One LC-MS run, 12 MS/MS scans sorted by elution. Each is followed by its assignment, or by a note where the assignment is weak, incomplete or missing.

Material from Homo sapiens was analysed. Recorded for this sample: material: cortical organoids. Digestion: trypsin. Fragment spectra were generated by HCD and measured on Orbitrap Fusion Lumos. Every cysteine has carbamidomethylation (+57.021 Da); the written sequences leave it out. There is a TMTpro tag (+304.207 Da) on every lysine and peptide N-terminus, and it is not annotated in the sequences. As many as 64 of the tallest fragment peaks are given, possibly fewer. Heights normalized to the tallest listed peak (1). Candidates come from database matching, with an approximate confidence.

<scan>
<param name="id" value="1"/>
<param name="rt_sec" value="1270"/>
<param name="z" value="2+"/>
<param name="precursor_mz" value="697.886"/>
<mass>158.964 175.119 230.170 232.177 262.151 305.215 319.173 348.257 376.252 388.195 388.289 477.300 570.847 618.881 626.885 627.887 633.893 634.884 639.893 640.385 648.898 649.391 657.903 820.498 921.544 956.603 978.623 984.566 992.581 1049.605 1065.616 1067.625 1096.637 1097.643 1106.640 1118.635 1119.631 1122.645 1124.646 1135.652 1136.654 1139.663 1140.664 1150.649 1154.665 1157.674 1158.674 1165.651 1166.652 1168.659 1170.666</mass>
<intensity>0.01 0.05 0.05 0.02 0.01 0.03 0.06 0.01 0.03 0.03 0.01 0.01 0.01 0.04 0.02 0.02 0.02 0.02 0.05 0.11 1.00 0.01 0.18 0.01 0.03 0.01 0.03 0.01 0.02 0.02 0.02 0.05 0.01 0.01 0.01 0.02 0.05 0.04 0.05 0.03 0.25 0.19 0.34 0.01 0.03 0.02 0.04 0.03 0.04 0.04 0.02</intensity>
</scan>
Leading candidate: ATKS[+79.9663]GSR
Confidence: very high, 99%
Could also be: none
Monoisotopic mass: 1393.7576 Da
Cleavages seen: 5 of 6
Neutral mass: 1393.757 Da
Annotation: 648.898 p-H3PO4++; 319.173 y(3)+; 175.119 y(1)+; 305.215 tag ion; 376.252 b(1)+; 978.623 b(4)-H3PO4+; 388.195 y(4)-H3PO4+; 921.544 y(6)-H3PO4+; 820.498 y(5)-H3PO4+; 348.257 a(1)+; 477.300 b(2)+; 262.151 y(2)+

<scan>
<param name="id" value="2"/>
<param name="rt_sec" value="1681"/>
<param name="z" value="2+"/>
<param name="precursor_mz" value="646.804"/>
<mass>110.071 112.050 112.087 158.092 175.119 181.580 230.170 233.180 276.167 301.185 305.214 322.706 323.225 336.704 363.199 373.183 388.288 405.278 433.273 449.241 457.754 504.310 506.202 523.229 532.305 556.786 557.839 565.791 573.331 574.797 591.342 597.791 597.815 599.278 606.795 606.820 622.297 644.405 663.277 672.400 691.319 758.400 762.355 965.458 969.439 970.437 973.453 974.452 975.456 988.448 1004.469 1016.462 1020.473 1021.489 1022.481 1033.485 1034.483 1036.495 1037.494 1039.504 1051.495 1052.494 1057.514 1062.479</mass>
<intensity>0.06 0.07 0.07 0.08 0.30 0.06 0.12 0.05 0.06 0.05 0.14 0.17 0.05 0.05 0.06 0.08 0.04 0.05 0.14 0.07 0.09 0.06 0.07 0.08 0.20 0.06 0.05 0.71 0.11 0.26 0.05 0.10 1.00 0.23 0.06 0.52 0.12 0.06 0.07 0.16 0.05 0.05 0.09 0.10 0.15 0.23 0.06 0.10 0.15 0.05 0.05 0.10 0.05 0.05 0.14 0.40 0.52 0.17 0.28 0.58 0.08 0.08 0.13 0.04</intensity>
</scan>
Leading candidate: QAS[+79.9663]VCSTR
Confidence: very high, 99%
Could also be: none
Monoisotopic mass: 1291.5916 Da
Cleavages seen: 7 of 7
Neutral mass: 1291.593 Da
Annotation: 597.815 p-H3PO4++; 175.119 y(1)+; 672.400 b(4)-H3PO4+; 305.214 tag ion; 433.273 b(1)+; 622.297 y(5)+; 573.331 b(3)-H3PO4+; 762.355 y(7)-H3PO4+; 158.092 y(1)-NH3+; 523.229 y(4)+; 506.202 y(4)-NH3+; 112.087 imm(R-NH3); 504.310 b(2)+; 276.167 y(2)+; 363.199 y(3)+; 405.278 a(1)+; 691.319 y(6)-H3PO4+

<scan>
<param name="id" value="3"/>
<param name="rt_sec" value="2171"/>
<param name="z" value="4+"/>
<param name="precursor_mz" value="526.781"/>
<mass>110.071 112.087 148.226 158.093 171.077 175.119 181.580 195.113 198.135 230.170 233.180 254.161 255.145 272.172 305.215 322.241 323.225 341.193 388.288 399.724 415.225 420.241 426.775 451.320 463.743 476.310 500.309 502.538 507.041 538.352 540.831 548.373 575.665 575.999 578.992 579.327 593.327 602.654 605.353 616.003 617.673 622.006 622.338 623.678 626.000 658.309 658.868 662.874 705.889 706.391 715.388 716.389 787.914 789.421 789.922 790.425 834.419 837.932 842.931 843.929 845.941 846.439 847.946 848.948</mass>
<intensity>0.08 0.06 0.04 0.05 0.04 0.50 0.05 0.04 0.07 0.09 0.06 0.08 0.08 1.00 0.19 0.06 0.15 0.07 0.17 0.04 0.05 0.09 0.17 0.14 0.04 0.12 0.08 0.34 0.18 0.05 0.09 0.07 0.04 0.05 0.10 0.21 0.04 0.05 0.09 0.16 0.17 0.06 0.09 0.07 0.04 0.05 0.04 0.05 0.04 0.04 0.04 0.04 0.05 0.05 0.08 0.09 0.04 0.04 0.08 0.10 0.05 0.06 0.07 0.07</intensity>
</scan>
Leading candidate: DKVEENSVRS[+79.9663]PR
Confidence: very high, 99%
Could also be: none
Monoisotopic mass: 2103.0971 Da
Cleavages seen: 8 of 11
Neutral mass: 2103.095 Da
Annotation: 272.172 y(2)+; 175.119 y(1)+; 305.215 tag ion; 426.775 b(2)++; 476.310 b(3)++; 605.353 b(5)++; 420.241 b(1)+; 540.831 b(4)++; 255.145 y(2)-NH3+; 254.161 y(2)-H2O+; 341.193 y(3)-H3PO4+; 112.087 imm(R-NH3); 158.093 y(1)-NH3+; 706.391 b(7)++ 13C; 463.743 y(8)-H3PO4++; 834.419 y(11)-NH3++; 705.889 b(7)++

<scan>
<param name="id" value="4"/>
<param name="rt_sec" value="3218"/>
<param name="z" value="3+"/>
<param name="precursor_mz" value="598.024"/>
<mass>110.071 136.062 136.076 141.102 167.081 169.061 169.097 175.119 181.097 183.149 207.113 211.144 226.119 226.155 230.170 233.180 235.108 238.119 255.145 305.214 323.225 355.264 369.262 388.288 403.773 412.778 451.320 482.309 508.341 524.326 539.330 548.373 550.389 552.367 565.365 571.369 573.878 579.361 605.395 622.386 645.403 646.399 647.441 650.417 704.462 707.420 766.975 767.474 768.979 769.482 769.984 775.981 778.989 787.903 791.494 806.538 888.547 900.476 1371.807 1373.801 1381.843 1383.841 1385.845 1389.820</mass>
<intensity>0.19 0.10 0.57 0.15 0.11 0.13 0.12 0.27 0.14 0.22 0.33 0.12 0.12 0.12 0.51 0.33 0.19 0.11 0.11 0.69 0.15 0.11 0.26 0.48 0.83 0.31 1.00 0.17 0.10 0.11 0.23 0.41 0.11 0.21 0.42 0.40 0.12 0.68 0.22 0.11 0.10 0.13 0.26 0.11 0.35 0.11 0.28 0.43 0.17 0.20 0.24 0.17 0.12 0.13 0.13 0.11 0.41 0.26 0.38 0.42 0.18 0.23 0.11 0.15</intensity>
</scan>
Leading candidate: KS[+79.9663]PSGPVK
Confidence: very high, 99%
Could also be: none
Monoisotopic mass: 1791.0477 Da
Cleavages seen: 7 of 7
Neutral mass: 1791.050 Da
Annotation: 451.320 y(1)+; 403.773 b(2)-H3PO4++; 305.214 tag ion; 565.365 p-H3PO4+++; 888.547 y(6)+; 704.462 y(4)+; 369.262 b(1)++; 647.441 y(3)+; 791.494 y(5)+; 524.326 b(5)-H3PO4++; 550.389 y(2)+; 622.386 b(7)-H3PO4++; 806.538 b(2)-H3PO4+

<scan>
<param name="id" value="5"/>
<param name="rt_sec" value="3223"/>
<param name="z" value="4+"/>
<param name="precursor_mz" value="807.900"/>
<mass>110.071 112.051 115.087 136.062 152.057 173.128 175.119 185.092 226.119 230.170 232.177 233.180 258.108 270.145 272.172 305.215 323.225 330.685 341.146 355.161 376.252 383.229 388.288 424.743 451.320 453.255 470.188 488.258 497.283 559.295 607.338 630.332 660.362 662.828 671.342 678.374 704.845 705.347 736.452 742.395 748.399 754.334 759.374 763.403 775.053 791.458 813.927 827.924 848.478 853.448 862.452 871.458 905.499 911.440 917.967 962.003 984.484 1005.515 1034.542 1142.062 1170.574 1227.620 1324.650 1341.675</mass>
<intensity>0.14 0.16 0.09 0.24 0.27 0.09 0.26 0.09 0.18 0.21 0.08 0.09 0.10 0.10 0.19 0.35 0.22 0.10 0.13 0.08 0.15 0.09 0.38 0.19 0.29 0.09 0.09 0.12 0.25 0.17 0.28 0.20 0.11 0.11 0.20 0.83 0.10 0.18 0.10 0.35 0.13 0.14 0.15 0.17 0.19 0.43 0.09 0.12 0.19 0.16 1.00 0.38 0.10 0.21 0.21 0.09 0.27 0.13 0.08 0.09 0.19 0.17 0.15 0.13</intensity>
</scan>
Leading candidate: ASGSALGGESSAQPTALPQGEHARS[+79.9663]PQPR
Confidence: very high, 99%
Could also be: none
Monoisotopic mass: 3227.5645 Da
Cleavages seen: 11 of 28
Neutral mass: 3227.571 Da
Annotation: 862.452 y(16)-H3PO4++; 678.374 b(5)+; 791.458 b(6)+; 305.215 tag ion; 607.338 b(4)+; 175.119 y(1)+; 497.283 y(4)+; 911.440 y(16)++; 671.342 y(12)-H3PO4++; 1170.574 y(23)-H3PO4++; 272.172 y(2)+; 848.478 b(7)+; 226.119 internal QP; 763.403 y(14)-H3PO4++; 376.252 b(1)+; 110.071 imm(H); 1341.675 y(12)-H3PO4+; 1005.515 y(19)-H3PO4++; 660.362 b(5)-H2O+; 270.145 internal PTA; 905.499 b(8)+; 383.229 internal PTAL; 813.927 y(15)-H3PO4++; 962.003 y(18)-H3PO4++; 1142.062 y(22)-H3PO4++; 1034.542 b(9)+

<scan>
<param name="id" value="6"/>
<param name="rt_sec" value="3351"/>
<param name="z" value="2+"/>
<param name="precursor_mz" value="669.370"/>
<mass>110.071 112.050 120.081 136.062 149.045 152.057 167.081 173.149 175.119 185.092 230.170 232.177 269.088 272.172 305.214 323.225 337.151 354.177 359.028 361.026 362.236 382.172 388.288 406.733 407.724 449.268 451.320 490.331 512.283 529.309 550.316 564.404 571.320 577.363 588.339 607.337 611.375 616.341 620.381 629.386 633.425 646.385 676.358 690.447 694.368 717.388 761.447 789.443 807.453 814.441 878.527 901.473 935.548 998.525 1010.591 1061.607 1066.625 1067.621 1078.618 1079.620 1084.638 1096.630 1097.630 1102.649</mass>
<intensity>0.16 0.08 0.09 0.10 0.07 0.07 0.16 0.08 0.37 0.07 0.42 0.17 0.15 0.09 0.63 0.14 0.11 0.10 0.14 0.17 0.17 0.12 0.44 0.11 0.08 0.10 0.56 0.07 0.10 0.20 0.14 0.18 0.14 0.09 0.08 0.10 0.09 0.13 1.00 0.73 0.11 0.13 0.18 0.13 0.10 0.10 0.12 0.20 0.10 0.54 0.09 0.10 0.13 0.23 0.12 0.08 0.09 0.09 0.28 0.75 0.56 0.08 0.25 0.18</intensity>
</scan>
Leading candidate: GSTGS[+79.9663]LK
Confidence: very high, 99%
Could also be: none
Monoisotopic mass: 1336.7249 Da
Cleavages seen: 6 of 6
Neutral mass: 1336.725 Da
Annotation: 620.381 p-H3PO4++; 305.214 tag ion; 451.320 y(1)+; 789.443 b(6)-H3PO4+; 676.358 b(5)-H3PO4+; 564.404 y(2)+; 362.236 b(1)+; 550.316 b(3)+; 690.447 y(4)-H3PO4+; 633.425 y(3)-H3PO4+; 449.268 b(2)+; 607.337 b(4)+; 878.527 y(6)-H3PO4+

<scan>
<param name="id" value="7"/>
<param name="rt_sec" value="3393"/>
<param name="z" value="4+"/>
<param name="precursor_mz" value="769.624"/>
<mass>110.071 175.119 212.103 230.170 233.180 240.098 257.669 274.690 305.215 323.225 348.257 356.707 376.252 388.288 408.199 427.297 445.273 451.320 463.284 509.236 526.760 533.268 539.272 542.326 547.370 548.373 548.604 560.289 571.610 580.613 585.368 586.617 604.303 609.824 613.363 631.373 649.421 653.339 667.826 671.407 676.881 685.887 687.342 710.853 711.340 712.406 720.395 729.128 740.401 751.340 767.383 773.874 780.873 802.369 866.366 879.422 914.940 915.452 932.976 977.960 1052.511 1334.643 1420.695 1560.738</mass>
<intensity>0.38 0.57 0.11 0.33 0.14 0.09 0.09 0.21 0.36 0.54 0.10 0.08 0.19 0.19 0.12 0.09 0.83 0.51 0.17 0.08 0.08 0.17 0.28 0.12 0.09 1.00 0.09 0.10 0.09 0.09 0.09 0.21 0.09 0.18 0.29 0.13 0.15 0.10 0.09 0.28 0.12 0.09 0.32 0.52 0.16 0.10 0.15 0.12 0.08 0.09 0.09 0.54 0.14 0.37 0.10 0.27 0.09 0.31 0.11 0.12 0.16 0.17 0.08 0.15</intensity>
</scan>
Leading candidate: ANRTEENVSDGS[+79.9663]PNAGSVEQTPK
Confidence: very high, 99%
Could also be: none
Monoisotopic mass: 3074.4803 Da
Cleavages seen: 8 of 22
Neutral mass: 3074.467 Da
Annotation: 548.373 y(2)+; 773.874 b(12)-H3PO4++; 710.853 b(10)++; 451.320 y(1)+; 305.215 tag ion; 879.422 b(14)-H3PO4++; 274.690 y(2)++; 376.252 b(1)+; 609.824 b(8)++; 649.421 y(3)+; 653.339 b(9)++; 348.257 a(1)+; 560.289 b(7)++; 914.940 b(15)-H3PO4++; 1420.695 b(10)+

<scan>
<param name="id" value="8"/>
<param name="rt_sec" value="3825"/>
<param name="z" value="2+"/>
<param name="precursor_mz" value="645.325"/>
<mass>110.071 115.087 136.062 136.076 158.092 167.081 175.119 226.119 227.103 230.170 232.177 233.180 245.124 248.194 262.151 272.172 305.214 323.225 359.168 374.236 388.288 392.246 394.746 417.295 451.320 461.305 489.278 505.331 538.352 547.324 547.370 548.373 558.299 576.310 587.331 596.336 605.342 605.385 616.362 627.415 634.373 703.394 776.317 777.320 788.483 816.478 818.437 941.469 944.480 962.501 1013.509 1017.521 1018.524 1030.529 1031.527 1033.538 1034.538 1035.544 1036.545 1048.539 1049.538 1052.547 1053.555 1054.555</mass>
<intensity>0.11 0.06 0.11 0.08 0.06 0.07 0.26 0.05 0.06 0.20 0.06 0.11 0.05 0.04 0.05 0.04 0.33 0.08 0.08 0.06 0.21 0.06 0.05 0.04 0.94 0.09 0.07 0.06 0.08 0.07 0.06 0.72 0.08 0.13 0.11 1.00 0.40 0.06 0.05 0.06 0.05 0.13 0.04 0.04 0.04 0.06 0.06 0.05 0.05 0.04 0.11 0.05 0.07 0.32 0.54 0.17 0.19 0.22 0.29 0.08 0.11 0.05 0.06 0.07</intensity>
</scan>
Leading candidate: SLES[+79.9663]INSR
Confidence: high, 90%
Could also be: S[+79.9663]LESINSR - very low, 10%
Too few site-determining ions to place the modification firmly.
Monoisotopic mass: 1288.6349 Da
Cleavages seen: 6 of 7
Neutral mass: 1288.635 Da
Annotation under the best match: 596.336 p-H3PO4++; 305.214 tag ion; 175.119 y(1)+; 703.394 b(4)-H3PO4+; 558.299 y(5)-H3PO4+; 359.168 y(3)-NH3+; 489.278 y(4)+; 158.092 y(1)-NH3+; 392.246 b(1)+; 816.478 b(5)-H3PO4+; 505.331 b(2)+; 262.151 y(2)+; 616.362 b(3)-H2O+; 634.373 b(3)+; 245.124 y(2)-NH3+

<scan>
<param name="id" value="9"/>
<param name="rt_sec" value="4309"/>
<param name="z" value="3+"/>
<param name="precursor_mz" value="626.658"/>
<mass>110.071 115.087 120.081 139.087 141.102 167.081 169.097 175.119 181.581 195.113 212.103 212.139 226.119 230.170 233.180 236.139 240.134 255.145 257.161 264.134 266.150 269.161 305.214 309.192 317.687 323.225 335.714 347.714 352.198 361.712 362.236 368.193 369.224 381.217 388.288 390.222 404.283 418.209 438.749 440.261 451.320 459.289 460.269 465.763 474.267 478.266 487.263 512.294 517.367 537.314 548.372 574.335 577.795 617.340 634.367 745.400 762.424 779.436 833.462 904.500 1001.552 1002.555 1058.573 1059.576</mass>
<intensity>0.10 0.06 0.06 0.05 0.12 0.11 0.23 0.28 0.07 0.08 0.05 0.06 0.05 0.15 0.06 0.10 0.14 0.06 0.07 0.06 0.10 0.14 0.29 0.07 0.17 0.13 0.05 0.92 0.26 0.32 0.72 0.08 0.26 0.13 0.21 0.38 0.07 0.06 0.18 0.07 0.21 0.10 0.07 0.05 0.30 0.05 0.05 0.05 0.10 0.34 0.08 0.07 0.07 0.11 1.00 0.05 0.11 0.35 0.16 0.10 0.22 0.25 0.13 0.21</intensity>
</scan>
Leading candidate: GPPS[+79.9663]PGPAAQPPAPPR
Confidence: very high, 99%
Could also be: none
Monoisotopic mass: 1876.9521 Da
Cleavages seen: 12 of 15
Neutral mass: 1876.952 Da
Annotation: 634.367 y(6)+; 362.236 b(1)+; 779.436 b(6)-H3PO4+; 537.314 y(5)+; 305.214 tag ion; 175.119 y(1)+; 369.224 y(3)+; 352.198 y(3)-NH3+; 1002.555 y(10)+ 13C; 169.097 internal PA; 1001.552 y(10)+; 317.687 y(6)++; 833.462 y(8)+; 240.134 internal PAA; 269.161 y(5)++; 1058.573 y(11)+; 141.102 internal PA-CO; 617.340 y(6)-NH3+; 762.424 y(7)+; 459.289 b(2)+; 904.500 y(9)+; 266.150 internal PPA; 368.193 internal PAAQ; 195.113 internal PP; 440.261 y(4)+; 255.145 y(2)-NH3+; 745.400 y(7)-NH3+; 226.119 internal QP

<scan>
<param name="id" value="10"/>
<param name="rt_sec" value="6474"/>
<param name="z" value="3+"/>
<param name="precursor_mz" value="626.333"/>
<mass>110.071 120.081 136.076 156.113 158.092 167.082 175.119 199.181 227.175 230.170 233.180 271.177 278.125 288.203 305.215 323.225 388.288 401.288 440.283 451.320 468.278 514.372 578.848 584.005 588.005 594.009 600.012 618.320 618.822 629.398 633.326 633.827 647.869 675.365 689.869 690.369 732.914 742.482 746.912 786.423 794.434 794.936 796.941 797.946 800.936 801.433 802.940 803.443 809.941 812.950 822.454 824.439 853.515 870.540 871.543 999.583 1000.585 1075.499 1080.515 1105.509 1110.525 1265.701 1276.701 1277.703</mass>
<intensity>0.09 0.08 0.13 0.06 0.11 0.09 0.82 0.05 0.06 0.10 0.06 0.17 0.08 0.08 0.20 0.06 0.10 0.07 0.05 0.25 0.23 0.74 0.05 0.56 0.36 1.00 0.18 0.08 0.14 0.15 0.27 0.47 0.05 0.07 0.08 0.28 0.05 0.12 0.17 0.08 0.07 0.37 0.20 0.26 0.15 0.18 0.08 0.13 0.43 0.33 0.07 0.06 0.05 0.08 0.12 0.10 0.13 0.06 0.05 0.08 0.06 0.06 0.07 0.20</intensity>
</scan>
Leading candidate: YS[+79.9663]SREQLDLLLR
Confidence: low, 50%
Could also be: YSS[+79.9663]REQLDLLLR - low, 45%
Too few site-determining ions to place the modification firmly.
Neutral mass: 1875.977 Da
Annotation under the best match: 175.119 y(1)+; 514.372 y(4)+; 633.326 b(8)-H3PO4++; 468.278 b(1)+; 305.215 tag ion; 271.177 y(2)-NH3+; 629.398 y(5)+; 136.076 imm(Y); 742.482 y(6)+; 158.092 y(1)-NH3+; 999.583 y(8)+; 689.869 b(9)-H3PO4++; 288.203 y(2)+; 870.540 y(7)+; 401.288 y(3)+; 440.283 a(1)+; 853.515 y(7)-NH3+

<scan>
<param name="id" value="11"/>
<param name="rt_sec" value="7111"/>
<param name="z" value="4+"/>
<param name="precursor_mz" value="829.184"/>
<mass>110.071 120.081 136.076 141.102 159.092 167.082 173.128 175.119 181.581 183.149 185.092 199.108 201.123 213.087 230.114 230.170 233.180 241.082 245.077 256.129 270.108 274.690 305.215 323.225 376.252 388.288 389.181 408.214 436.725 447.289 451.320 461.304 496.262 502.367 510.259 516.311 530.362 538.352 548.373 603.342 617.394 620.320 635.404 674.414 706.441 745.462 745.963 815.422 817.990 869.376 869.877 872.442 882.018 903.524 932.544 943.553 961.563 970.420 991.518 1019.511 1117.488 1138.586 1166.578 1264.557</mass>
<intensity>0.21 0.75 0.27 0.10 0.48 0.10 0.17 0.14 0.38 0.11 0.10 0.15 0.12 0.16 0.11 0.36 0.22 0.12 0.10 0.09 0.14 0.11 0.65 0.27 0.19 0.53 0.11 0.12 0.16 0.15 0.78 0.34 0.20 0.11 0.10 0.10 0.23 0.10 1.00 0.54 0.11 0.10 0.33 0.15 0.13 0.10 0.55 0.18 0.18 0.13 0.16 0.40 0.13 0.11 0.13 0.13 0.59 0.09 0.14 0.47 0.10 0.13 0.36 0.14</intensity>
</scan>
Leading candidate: AASS[+79.9663]PDGFFWTQGSPKPGTASPK
Confidence: low, 55%
Could also be: AAS[+79.9663]SPDGFFWTQGSPKPGTASPK - low, 45%
Too few site-determining ions to place the modification firmly.
Neutral mass: 3312.707 Da
Annotation under the best match: 548.373 y(2)+; 451.320 y(1)+; 120.081 imm(F); 305.215 tag ion; 961.563 y(7)+; 745.963 y(9)++; 603.342 b(4)-H3PO4+; 159.092 imm(W); 1019.511 b(8)-H3PO4+; 872.442 b(7)-H3PO4+; 1166.578 b(9)-H3PO4+; 635.404 y(3)+; 530.362 y(2)-H2O+; 376.252 b(1)+; 815.422 b(6)-H3PO4+; 817.990 y(11)++; 213.087 internal PD; 447.289 b(2)+; 674.414 internal GSPK; 270.108 internal PDG; 1264.557 b(9)+; 706.441 y(4)+; 943.553 y(7)-H2O+; 882.018 y(12)++; 932.544 y(13)++; 617.394 y(3)-H2O+; 230.114 internal TQ; 274.690 y(2)++; 516.311 b(3)-H2O+; 1117.488 b(8)+; 167.082 internal SP-H2O; 185.092 internal SP; 970.420 b(7)+; 256.129 internal PGT

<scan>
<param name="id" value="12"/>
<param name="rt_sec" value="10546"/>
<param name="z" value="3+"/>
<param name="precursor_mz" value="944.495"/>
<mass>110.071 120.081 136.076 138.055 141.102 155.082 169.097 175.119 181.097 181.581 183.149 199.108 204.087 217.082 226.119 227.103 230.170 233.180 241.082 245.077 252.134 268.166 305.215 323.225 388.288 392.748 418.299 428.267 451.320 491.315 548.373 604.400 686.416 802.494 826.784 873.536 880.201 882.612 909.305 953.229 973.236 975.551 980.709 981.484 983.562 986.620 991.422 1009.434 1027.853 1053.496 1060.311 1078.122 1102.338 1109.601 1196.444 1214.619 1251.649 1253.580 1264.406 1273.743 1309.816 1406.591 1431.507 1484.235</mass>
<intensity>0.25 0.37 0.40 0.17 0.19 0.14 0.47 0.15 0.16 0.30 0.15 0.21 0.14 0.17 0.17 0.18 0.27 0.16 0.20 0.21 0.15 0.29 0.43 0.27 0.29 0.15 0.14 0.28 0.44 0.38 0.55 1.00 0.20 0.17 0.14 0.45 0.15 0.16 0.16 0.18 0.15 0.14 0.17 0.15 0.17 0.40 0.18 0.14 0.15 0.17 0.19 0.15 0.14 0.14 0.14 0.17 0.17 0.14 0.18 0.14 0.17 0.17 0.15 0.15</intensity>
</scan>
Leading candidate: SVLPTAIPAVLPAAS[+79.9663]PCSS[+79.9663]PK
Confidence: low, 45%
Could also be: SVLPTAIPAVLPAASPCS[+79.9663]S[+79.9663]PK - very low, 30%; SVLPTAIPAVLPAAS[+79.9663]PCS[+79.9663]SPK - very low, 10%
Too few site-determining ions to place the modification firmly.
Neutral mass: 2830.463 Da
Annotation under the best match: 604.400 b(3)+; 548.373 y(2)+; 873.536 b(6)+; 451.320 y(1)+; 305.215 tag ion; 986.620 b(7)+; 491.315 b(2)+; 268.166 internal PAV; 802.494 b(5)+